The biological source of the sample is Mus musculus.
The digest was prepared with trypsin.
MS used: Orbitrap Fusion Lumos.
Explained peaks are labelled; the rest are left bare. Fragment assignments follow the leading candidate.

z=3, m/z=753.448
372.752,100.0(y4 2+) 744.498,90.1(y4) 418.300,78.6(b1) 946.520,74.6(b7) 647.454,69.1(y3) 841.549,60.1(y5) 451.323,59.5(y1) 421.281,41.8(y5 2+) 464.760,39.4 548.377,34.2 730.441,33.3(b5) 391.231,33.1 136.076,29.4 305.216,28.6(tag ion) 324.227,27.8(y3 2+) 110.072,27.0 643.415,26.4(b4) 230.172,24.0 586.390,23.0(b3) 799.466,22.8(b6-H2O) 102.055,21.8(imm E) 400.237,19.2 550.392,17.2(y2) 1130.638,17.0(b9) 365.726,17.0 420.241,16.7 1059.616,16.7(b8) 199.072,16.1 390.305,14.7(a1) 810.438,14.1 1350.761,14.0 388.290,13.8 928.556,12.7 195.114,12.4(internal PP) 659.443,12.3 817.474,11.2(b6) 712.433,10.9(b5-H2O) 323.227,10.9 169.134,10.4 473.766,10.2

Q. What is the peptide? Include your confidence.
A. [TMTpro]-LPAGSSELALSSPPPVK[TMTpro] (high)

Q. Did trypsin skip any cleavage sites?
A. None were missed.